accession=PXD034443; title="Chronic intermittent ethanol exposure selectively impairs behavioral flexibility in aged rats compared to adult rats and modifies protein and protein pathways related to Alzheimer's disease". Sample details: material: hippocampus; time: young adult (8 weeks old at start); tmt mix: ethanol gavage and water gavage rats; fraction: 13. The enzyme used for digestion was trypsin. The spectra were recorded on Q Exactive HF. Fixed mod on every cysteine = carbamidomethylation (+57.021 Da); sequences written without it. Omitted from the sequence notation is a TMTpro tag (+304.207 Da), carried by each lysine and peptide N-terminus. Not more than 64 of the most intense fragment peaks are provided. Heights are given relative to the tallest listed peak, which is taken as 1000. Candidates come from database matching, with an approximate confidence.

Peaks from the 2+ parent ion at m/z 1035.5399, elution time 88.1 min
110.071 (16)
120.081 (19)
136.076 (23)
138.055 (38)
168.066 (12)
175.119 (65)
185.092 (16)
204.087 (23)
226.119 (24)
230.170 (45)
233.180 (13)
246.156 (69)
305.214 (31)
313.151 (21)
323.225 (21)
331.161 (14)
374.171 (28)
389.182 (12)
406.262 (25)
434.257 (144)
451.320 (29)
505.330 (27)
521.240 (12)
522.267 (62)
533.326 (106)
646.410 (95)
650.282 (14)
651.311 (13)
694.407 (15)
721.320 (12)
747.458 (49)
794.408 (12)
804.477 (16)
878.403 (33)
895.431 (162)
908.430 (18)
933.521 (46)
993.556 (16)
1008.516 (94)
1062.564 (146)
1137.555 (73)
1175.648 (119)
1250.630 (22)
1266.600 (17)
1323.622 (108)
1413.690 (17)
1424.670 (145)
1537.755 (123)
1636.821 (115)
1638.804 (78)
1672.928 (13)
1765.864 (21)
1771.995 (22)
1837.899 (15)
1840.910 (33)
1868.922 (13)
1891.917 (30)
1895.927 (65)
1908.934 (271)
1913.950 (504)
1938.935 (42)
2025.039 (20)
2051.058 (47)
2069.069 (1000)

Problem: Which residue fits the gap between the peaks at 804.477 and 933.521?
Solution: The interval measures 129.044 and matches glutamate (E), residue mass 129.043.

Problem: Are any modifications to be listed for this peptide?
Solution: Modifications to report: none.

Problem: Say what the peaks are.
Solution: 175.12 y1+, 246.16 y2+, 522.27 y4+, 651.31 y5+, 895.43 y7+, 1008.52 y8+, 1137.56 y9+, 1266.60 y10+, 1323.62 y11+, 1424.67 y12+, 1537.76 y13+, 1636.82 y14+, 434.26 b1+, 533.33 b2+, 646.41 b3+, 747.46 b4+, 804.48 b5+, 933.52 b6+, 1062.56 b7+, 1175.65 b8+, 878.40 y7-NH3+, 406.26 a1+, 505.33 a2+, 374.17 int. PFE, 521.24 int. PFEF, 650.28 int. PFEFE, 721.32 int. PFEFEA, 120.08 imm. F, 305.21 cleaved tag

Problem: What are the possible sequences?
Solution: EVLTGEEIPFEFEAR [secure]

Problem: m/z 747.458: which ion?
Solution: The signal at m/z 747.458 is annotated b4+: the first 4 residues (EVLT), charge 1+.

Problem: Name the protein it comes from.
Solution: Vacuolar protein sorting 13 homolog D (Vps13d, A0A8I6GHP9), residues 2943 to 2957.

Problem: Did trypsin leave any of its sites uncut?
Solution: No missed cleavages.

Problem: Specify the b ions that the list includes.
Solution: b1, b2, b3, b4, b5, b6, b7 and b8.